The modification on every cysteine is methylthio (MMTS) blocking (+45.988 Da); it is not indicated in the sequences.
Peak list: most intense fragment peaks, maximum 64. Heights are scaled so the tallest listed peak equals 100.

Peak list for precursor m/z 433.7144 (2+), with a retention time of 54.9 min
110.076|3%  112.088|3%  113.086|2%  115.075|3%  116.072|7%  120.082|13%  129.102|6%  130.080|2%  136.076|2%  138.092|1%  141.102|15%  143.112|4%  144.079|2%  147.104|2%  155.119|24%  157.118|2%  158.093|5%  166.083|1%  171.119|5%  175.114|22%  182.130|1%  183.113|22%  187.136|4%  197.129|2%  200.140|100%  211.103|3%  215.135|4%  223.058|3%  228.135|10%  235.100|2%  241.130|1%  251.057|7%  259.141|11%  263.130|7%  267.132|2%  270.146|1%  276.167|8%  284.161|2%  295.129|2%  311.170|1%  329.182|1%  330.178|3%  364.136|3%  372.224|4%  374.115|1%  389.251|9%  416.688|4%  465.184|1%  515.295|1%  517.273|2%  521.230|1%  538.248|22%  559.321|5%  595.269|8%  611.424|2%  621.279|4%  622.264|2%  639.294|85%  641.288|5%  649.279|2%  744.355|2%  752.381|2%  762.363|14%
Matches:
1. NITCLTR (prob. 0.99)
Modified residues: only the fixed ones
Elemental formula: C34H63N11O11S2
Calculated monoisotopic mass: 865.4150 Da
Mass error: -0.9 ppm
Share of listed intensity explained: 53%
Backbone bonds with an ion: 5 of 6
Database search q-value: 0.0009
Precursor neutral mass: 865.414 Da
Ion assignments: 112.088 Imm-R-NH3, 158.093 y1-NH3, 200.140 a2, 228.135 b2, 259.141 y2-NH3, 276.167 y2, 311.170 b3-H2O, 329.182 b3, 364.136 internal ITC, 372.224 y3-NH3, 389.251 y3, 465.184 internal TCLT, 538.248 y4, 622.264 y5-NH3, 639.294 y5, 752.381 y6

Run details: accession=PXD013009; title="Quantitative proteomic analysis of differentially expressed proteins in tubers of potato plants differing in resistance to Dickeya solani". The sample derives from Solanum tuberosum. Sample details: material: tuber tissue. The digestion used trypsin. The peptides were measured on Q Exactive.